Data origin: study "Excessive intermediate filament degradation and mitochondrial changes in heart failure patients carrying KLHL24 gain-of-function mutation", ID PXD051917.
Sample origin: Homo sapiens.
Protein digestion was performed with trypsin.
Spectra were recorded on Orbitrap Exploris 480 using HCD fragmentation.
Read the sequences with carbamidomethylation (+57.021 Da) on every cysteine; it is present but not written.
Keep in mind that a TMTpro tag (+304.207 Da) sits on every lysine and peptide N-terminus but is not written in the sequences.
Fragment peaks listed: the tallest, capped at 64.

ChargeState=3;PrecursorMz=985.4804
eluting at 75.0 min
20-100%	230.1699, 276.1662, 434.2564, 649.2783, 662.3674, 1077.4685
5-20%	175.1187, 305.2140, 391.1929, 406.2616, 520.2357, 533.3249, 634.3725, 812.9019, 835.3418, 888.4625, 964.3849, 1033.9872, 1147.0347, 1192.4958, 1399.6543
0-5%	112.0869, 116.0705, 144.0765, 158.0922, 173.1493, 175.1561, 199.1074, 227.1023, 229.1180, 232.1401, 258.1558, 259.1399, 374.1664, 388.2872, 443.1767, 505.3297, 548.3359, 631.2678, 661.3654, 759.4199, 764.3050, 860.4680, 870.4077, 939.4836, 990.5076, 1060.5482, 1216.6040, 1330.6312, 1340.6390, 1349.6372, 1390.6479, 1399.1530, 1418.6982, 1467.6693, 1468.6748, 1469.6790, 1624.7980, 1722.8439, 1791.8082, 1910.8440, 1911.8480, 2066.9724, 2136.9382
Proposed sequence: EVEPEPTEDKDLEADEEDTR - 99%
Theoretical neutral mass: 2953.4173 Da; Error: +0.7 ppm; Cleavages seen: 17 of 19; Species: Homo sapiens; Residues the ladder does not order: P6-E8
Fragment matches:
- 112.0869: imm R-17
- 158.0922: y(1)-17
- 175.1187: y(1)
- 199.1074: internal PT
- 227.1023: internal EP
- 229.1180: internal VE
- 258.1558: y(2)-18
- 259.1399: y(2)-17
- 276.1662: y(2)
- 305.2140: cleaved tag
- 374.1664: y(3)-17
- 391.1929: y(3)
- 406.2616: a(1)
- 434.2564: b(1)
- 443.1767: internal PTED
- 505.3297: a(2)
- 520.2357: y(4)
- 533.3249: b(2)
- 548.3359: internal DK
- 631.2678: y(5)-18
- 634.3725: a(3)
- 649.2783: y(5)
- 662.3674: b(3)
- 759.4199: b(4)
- 764.3050: y(6)
- 812.9019: y(11)^2+
- 835.3418: y(7)
- 860.4680: a(5)
- 870.4077: y(12)^2+
- 888.4625: b(5)
- 939.4836: b(11)^2+
- 964.3849: y(8)
- 990.5076: internal PTEDKD
- 1033.9872: y(15)^2+
- 1060.5482: b(13)^2+
- 1077.4685: y(9)
- 1147.0347: y(17)^2+
- 1192.4958: y(10)
- 1330.6312: b(9)
- 1390.6479: b(19)^2+
- 1624.7980: y(11)
- 2066.9724: y(15)